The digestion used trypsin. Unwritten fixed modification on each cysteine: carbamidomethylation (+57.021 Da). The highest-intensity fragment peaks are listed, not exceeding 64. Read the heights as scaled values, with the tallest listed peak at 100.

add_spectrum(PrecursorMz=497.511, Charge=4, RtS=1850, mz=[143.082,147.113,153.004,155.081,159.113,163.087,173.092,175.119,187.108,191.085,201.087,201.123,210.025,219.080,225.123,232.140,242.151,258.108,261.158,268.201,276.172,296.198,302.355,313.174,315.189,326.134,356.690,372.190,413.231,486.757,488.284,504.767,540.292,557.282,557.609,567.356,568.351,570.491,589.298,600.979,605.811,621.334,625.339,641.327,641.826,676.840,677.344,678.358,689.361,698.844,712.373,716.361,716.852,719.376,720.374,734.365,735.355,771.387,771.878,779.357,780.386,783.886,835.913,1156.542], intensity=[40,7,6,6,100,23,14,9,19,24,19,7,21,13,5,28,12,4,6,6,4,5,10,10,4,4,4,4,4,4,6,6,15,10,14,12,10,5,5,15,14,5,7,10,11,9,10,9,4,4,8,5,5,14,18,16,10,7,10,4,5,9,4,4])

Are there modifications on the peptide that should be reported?
None.

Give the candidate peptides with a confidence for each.
SVLQQFKESDLSHVQNK
Confidence: 0.99

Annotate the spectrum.
147.113 [y1], 159.113 [a2], 187.108 [b2], 261.158 [y2], 313.174 [y5²⁺], 356.690 [y6²⁺], 372.190 [y3-NH3], 413.231 [y7²⁺], 488.284 [y4], 600.979 [y15³⁺], 625.339 [y5], 712.373 [y6], 716.361 [y12²⁺], 771.387 [y13-H2O²⁺], 771.878 [y13-NH3²⁺], 780.386 [y13²⁺], 835.913 [y14-NH3²⁺], 1156.542 [y10]

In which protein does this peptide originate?
Heterogeneous nuclear ribonucleoprotein R (HNRNPR, O43390), residues 78 to 94.

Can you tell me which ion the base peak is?
What appears at m/z 159.113 is a2, namely the first 2 residues (SV), charge 1+, minus CO.

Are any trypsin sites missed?
The count is 1, after K7.